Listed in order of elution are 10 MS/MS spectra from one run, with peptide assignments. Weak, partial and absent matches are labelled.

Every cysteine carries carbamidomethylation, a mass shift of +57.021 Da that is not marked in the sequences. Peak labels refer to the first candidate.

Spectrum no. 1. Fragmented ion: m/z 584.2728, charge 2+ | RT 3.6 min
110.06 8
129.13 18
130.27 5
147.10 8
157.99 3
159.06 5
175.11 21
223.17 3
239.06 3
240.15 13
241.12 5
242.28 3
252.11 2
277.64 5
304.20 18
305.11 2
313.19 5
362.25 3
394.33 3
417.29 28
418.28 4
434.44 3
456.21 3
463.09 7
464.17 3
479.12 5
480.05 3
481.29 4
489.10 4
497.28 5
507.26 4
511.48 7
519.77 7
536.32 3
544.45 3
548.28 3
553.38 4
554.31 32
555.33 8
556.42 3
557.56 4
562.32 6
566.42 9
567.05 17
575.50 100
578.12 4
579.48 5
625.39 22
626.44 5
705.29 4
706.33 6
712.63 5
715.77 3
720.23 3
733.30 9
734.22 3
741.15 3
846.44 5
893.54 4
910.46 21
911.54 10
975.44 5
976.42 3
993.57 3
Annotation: 175.11 is y1; 304.20 is y2; 417.29 is y3; 554.31 is y4; 625.39 is y5; 313.19 is y5^2+; 910.46 is y8; 519.77 is y9^2+; 456.21 is b4; 993.57 is b9; 536.32 is y4-18; 240.15 is b2-18; 733.30 is b7-18; 846.44 is b8-18; 975.44 is b9-18; 575.50 is precursor-18^2+; 110.06 is Imm-H; 418.28 is y3 13C; 555.33 is y4 13C; 626.44 is y5 13C; 911.54 is y8 13C
Putative peptide: EQD(-h2o)TSAHLER [0.55] or EQDT(-h2o)SAHLER [0.30]
The peaks do not settle the modification site.
Observed mass: 1166.531 Da

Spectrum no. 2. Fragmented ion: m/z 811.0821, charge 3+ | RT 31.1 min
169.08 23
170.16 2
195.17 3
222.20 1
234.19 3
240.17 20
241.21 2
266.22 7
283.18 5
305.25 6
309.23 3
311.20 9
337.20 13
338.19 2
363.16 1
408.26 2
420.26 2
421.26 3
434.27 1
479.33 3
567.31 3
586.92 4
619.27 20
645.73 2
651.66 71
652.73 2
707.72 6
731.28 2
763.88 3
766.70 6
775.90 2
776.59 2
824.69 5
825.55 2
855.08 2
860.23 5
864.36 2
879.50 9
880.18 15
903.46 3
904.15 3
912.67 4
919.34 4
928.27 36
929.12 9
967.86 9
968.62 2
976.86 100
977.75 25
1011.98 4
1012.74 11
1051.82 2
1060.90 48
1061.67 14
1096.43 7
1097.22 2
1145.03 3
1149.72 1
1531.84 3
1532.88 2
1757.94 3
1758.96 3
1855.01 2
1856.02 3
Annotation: 234.19 is y2; 305.25 is y3; 420.26 is y4; 567.31 is y5; 1531.84 is y13; 766.70 is y13^2+; 1757.94 is y15; 879.50 is y15^2+; 586.92 is y15^3+; 1855.01 is y16; 928.27 is y16^2+; 619.27 is y16^3+; 976.86 is y17^2+; 651.66 is y17^3+; 1011.98 is y18^2+; 1060.90 is y19^2+; 707.72 is y19^3+; 1096.43 is y20^2+; 240.17 is b3; 311.20 is b4; 408.26 is b5; 479.33 is b6; 337.20 is b8^2+; 283.18 is a4; 967.86 is y17-18^2+ or y17-17^2+; 1532.88 is y13 13C; 1758.96 is y15 13C; 1856.02 is y16 13C
Putative peptide: AAPAPAPPPEPERPKEVEFDASK picked at isotope +1 [0.80] or AAPAPAPPPEPER(cit)PKEVEFDASK [0.10]
The extra dalton could be deamidation or an isotope peak.
Observed mass: 2430.224 Da (M+1 peak)

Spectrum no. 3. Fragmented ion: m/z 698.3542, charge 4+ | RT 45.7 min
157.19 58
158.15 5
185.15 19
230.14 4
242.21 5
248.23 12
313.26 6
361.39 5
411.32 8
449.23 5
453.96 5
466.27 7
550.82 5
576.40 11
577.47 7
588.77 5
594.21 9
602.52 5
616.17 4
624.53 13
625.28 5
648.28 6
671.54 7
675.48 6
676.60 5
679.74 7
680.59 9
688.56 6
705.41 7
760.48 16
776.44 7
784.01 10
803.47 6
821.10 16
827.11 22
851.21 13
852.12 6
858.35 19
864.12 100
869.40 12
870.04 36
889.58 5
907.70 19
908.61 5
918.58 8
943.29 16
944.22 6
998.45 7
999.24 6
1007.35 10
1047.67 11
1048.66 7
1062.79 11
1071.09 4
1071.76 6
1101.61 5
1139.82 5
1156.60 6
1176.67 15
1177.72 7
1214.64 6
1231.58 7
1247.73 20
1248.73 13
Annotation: 248.23 is y2; 361.39 is y3; 576.40 is y5; 675.48 is y6; 803.47 is y7; 918.58 is y8; 1047.67 is y9; 1176.67 is y10; 1247.73 is y11; 624.53 is y11^2+; 688.56 is y12^2+; 851.21 is y15^2+; 907.70 is y16^2+; 943.29 is y17^2+; 1007.35 is y18^2+; 1071.09 is y19^2+; 1139.82 is y20^2+; 784.01 is y21^3+; 827.11 is y22^3+; 185.15 is b2; 313.26 is b3; 594.21 is b11^2+; 230.14 is y2-18; 760.48 is b7-18; 157.19 is a2; 1048.66 is y9 13C; 1177.72 is y10 13C; 1248.73 is y11 13C
Putative peptide: ALQEAHQQALD(-h2o)DLQAEEDKVNTLTK [0.60] or ALQEAHQQALDD(-h2o)LQAEEDKVNTLTK [0.30]
The peaks do not settle the modification site.
Observed mass: 2789.388 Da

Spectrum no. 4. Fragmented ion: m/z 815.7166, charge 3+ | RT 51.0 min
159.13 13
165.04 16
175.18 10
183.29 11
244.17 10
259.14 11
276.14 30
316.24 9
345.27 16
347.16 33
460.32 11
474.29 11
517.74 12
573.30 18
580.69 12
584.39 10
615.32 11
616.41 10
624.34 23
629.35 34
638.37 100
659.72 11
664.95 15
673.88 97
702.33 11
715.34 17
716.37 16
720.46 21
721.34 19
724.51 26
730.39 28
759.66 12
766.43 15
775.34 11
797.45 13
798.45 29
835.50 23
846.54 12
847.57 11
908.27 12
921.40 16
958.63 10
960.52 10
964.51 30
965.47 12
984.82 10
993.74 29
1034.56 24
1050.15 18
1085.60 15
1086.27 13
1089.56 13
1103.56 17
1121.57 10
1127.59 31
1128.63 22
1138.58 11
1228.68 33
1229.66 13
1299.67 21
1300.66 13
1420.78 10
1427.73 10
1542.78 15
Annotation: 175.18 is y1; 345.27 is y3; 474.29 is y4; 573.30 is y5; 720.46 is y6; 835.50 is y7; 964.51 is y8; 1127.59 is y9; 1228.68 is y10; 1299.67 is y11; 1427.73 is y12; 1542.78 is y13; 993.74 is y17^2+; 1050.15 is y18^2+; 1085.60 is y19^2+; 276.14 is b2; 347.16 is b3; 460.32 is b4; 775.34 is b7; 659.72 is b12^2+; 259.14 is b2-17; 965.47 is y8 13C; 1128.63 is y9 13C; 1229.66 is y10 13C
Putative peptide: M(ox)QAISNNKDQATYEDFVEGLR [0.99]
Mods: oxidation on M1
Monoisotopic mass: 2444.1278 Da
Observed mass: 2444.128 Da
Termini: one end was not made by the enzyme

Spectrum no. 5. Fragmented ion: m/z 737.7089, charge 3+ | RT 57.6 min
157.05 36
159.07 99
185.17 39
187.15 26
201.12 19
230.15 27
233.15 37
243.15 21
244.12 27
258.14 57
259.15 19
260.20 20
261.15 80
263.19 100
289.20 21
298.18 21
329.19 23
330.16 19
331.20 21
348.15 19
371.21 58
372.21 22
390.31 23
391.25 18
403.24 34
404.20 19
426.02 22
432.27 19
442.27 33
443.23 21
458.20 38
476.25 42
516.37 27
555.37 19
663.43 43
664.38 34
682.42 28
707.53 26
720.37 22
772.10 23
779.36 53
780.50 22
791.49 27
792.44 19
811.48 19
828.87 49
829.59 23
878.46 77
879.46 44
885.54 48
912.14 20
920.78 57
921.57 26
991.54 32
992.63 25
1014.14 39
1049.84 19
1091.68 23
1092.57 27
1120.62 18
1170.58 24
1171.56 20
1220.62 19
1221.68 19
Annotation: 260.20 is y2; 331.20 is y3; 432.27 is y4; 298.18 is y5^2+; 682.42 is y6; 811.48 is y7; 828.87 is y14^2+; 885.54 is y15^2+; 920.78 is y16^2+; 1014.14 is y17^2+; 1049.84 is y18^2+; 185.17 is b2; 371.21 is b3; 442.27 is b4; 555.37 is b5; 243.15 is y2-17; 157.05 is a2; 159.07 is Imm-W
Putative peptide: LAWALIEDKCEAQ(deam)SYTAIK [0.90]
Mods: deamidation on Q13
Monoisotopic mass: 2210.0929 Da
Observed mass: 2210.105 Da

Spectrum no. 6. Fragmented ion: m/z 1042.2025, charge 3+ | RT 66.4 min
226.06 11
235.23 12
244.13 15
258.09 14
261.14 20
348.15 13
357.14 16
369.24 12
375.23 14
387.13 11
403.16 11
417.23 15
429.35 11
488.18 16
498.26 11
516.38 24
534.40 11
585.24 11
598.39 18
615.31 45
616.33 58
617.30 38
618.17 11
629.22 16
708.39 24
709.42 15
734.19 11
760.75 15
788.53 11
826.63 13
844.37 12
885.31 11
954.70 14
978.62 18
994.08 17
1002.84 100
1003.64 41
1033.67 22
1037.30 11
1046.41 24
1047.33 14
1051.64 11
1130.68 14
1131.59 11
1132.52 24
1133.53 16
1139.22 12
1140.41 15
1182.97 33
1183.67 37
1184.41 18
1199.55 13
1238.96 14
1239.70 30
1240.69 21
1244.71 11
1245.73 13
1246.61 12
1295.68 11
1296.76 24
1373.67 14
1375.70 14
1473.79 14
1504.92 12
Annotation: 375.23 is y3; 488.18 is y4; 708.39 is y6; 788.53 is y14^2+; 1002.84 is y18^2+; 1046.41 is y19^2+; 1139.22 is y20^2+; 1182.97 is y21^2+; 826.63 is y22^3+; 1295.68 is y23^2+; 261.14 is b2; 348.15 is b3; 534.40 is b5; 1033.67 is b9; 258.09 is y2-18; 417.23 is b4-18; 1296.76 is b12-18; 1199.55 is b11-18 or b22-18^2+
Putative peptide: MESSVILSWSPPPHGERPVTIDGYLVEK picked at isotope +1 [0.85]
Mods: none
Monoisotopic mass: 3122.5747 Da
Observed mass: 3123.586 Da (M+1 peak)

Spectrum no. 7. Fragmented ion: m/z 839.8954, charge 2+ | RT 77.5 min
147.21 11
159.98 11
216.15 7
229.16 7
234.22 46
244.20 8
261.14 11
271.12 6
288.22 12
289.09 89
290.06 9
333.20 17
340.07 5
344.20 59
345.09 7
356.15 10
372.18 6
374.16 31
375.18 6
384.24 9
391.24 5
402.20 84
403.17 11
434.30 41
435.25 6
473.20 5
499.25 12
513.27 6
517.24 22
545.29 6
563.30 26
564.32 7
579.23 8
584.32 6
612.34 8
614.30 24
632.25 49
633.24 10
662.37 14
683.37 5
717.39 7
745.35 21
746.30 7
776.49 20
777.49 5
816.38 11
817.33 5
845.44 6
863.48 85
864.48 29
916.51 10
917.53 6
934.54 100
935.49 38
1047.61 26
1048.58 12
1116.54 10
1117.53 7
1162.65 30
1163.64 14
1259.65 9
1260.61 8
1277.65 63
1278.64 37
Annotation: 147.21 is y1; 234.22 is y2; 333.20 is y3; 434.30 is y4; 563.30 is y5; 662.37 is y6; 776.49 is y7; 863.48 is y8; 934.54 is y9; 1047.61 is y10; 1162.65 is y11; 1277.65 is y12; 159.98 is b1; 289.09 is b2; 402.20 is b3; 517.24 is b4; 632.25 is b5; 745.35 is b6; 816.38 is b7; 1116.54 is b10; 216.15 is y2-18; 545.29 is y5-18; 845.44 is y8-18; 916.51 is y9-18; 1259.65 is y12-18; 271.12 is b2-18; 384.24 is b3-18; 499.25 is b4-18; 614.30 is b5-18; 261.14 is a2; 374.16 is a3; 717.39 is a6; 403.17 is b3 13C; 435.25 is y4 13C; 564.32 is y5 13C; 633.24 is b5 13C; 746.30 is b6 13C; 777.49 is y7 13C; 817.33 is b7 13C; 864.48 is y8 13C; 935.49 is y9 13C; 1048.58 is y10 13C; 1117.53 is b10 13C; 1163.64 is y11 13C; 1278.64 is y12 13C
Putative peptide: (fo)-MEIDDLASNVETVSK [0.85]
Mods: formylation on the N-terminus
Monoisotopic mass: 1677.7767 Da
Observed mass: 1677.776 Da

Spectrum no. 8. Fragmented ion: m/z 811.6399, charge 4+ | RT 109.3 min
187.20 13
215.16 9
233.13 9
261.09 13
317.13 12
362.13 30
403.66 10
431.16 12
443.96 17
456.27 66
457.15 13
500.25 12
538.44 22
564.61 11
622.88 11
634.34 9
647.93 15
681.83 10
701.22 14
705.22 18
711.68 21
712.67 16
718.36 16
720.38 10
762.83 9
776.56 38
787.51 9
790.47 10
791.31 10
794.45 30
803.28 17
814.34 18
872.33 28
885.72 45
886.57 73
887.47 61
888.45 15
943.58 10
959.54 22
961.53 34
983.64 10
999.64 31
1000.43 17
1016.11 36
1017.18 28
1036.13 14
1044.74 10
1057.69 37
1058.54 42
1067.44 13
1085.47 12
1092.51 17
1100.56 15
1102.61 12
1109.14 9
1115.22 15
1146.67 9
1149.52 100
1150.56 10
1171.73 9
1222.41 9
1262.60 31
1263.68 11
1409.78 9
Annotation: 456.27 is y4; 718.36 is y6; 886.57 is y8; 443.96 is y8^2+; 999.64 is y9; 500.25 is y9^2+; 720.38 is y19^3+; 961.53 is y26^3+; 362.13 is b3; 872.33 is b7; 1085.47 is b10; 1222.41 is b11; 776.56 is b14^2+; 885.72 is b16^2+; 1016.11 is b18^2+; 1067.44 is b10-18; 1057.69 is b19-18^2+; 711.68 is b19^3+ or b13^2+; 457.15 is y4 13C
Putative peptide: (fo)-GYLEDEHAAAHAEEAFFNTILPAFDPALR [0.75]
Observed mass: 3242.530 Da

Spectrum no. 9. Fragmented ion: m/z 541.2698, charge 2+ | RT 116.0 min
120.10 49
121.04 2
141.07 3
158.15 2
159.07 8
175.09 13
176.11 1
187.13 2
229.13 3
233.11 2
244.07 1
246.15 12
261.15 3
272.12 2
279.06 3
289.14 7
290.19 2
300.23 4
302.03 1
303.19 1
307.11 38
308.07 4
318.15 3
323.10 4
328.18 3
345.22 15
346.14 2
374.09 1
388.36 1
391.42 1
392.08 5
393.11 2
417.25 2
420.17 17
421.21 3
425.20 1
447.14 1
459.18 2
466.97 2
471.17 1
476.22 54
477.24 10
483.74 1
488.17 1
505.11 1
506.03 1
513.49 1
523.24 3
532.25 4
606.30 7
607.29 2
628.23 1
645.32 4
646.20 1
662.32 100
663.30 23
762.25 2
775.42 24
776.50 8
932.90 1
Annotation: 175.09 is y1; 246.15 is y2; 345.22 is y3; 476.22 is y4; 662.32 is y5; 775.42 is y6; 307.11 is b2; 420.17 is b3; 606.30 is b4; 229.13 is y2-17; 328.18 is y3-17; 645.32 is y5-17; 289.14 is b2-18; 279.06 is a2; 392.08 is a3; 532.25 is precursor-18^2+; 120.10 is Imm-F; 159.07 is Imm-W; 421.21 is b3 13C; 477.24 is y4 13C; 607.29 is b4 13C; 646.20 is y5-17 13C; 663.30 is y5 13C; 776.50 is y6 13C
Putative peptide: (fo)-MFLWMVAR [0.80]
Observed mass: 1080.525 Da

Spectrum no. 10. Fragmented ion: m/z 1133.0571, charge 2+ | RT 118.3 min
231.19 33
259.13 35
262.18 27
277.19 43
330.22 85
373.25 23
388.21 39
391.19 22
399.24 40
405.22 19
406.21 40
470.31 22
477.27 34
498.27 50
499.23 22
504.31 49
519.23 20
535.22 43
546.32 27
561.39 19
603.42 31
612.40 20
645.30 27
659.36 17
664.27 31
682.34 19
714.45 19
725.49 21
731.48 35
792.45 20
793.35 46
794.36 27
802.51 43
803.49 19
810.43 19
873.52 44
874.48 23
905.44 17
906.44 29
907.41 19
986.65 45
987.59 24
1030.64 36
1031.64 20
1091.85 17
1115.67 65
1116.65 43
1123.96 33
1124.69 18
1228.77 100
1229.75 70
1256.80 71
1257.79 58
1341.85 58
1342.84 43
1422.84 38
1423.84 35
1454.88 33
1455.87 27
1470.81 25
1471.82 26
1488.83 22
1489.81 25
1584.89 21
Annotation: 262.18 is y2; 391.19 is y3; 504.31 is y4; 603.42 is y5; 731.48 is y6; 802.51 is y7; 873.52 is y8; 986.65 is y9; 1115.67 is y10; 1228.77 is y11; 1341.85 is y12; 1454.88 is y13; 792.45 is y14^2+; 277.19 is b2; 406.21 is b3; 682.34 is b5; 373.25 is y3-18; 714.45 is y6-17; 259.13 is b2-18; 388.21 is b3-18; 535.22 is b4-18; 664.27 is b5-18; 793.35 is b6-18; 906.44 is b7-18; 1123.96 is precursor-18^2+; 803.49 is y7 13C; 874.48 is y8 13C; 987.59 is y9 13C; 1116.65 is y10 13C; 1229.75 is y11 13C; 1342.84 is y12 13C; 1455.87 is y13 13C
Putative peptide: Q(deam)FEM(ox)EELILELAAQVLEDK [0.90]
Mods: deamidation on Q1 and oxidation on M4
Monoisotopic mass: 2264.1134 Da
Observed mass: 2264.100 Da

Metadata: Species of origin: Homo sapiens. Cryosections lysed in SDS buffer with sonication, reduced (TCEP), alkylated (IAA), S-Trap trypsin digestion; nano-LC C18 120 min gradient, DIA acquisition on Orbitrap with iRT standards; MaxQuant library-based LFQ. Sample conditions: material: skeletal muscle biopsy; clinical group: healthy (no neuromuscular disorder); extract: whole tissue protein lysate, tryptic digest. Cleavage enzyme: trypsin. MS/MS on Orbitrap Fusion Lumos, fragmentation by HCD. Fragment masses are of low resolution, good to about 0.5 m/z.